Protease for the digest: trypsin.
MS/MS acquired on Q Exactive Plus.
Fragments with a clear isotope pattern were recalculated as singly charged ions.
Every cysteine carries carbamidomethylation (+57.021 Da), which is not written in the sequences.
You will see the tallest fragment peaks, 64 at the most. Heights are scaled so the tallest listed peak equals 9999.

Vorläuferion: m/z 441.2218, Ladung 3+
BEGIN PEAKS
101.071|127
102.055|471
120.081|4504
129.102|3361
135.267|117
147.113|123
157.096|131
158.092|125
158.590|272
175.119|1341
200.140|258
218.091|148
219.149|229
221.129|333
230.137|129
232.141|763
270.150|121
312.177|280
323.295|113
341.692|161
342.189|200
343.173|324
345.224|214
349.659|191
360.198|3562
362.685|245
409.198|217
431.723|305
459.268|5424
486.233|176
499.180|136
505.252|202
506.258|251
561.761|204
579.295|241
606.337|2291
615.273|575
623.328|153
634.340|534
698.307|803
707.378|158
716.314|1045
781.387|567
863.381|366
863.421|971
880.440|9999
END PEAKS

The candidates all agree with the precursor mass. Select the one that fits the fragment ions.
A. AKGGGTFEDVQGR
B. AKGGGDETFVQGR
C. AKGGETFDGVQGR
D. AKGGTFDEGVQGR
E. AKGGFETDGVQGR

AKGGGDETFVQGR, candidate B. Number of matched b and y ions: 8 for A, 13 for B, 8 for C, 8 for D and 8 for E.

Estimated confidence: 0.98
Fragment ions: 101.07 is Q immonium, 102.06 is E immonium, 120.08 is b3-H2O++, 158.09 is y1-NH3, 175.12 is y1, 200.14 is b2, 230.14 is y4++, 232.14 is y2, 342.19 is y3-H2O, 343.17 is y3-NH3, 349.66 is b8-H2O++, 360.20 is y3, 459.27 is y4, 486.23 is b6, 561.76 is y11++, 606.34 is y5, 615.27 is b7, 698.31 is b8-H2O, 707.38 is y6, 716.31 is b8, 863.38 is b9